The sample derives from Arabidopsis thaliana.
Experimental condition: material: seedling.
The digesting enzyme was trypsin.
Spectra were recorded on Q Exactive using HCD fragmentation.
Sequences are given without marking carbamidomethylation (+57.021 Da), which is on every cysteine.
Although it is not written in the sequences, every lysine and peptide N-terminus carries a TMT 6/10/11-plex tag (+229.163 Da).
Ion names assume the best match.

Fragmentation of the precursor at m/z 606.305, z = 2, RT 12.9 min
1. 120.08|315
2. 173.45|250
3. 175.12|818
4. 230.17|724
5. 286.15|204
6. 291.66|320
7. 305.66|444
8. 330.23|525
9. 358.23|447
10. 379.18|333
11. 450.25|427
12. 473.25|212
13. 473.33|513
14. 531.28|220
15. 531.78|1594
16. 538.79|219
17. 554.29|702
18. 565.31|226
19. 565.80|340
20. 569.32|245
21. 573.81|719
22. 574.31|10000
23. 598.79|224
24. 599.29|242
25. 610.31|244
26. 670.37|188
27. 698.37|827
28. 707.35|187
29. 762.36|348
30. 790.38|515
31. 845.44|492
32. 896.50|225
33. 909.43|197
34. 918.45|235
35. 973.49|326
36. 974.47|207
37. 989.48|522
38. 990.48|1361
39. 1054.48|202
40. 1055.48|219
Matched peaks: y1 +R = 175.12, y3 +FQ = 450.25, y5 +QE = 707.35, b1 +Q = 358.23, b4 +M(ox)QE = 762.36, b5 +F = 909.43, y2-NH3 = 286.15, y6-CH4SO = 790.38, b3-CH4SO = 569.32, b4-CH4SO = 698.37, b5-CH4SO = 845.44, b6-CH4SO = 973.49, a1 = 330.23, p-CH4SO²⁺ = 574.31, F immonium = 120.08, intact tag = 230.17
ID: QM(ox)QEFQR - good
Formula: C48[13C]4H83N14[15N]O16S | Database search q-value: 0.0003 | Observed mass: 1210.595 Da | Order not shown by the fragments: Q3-E4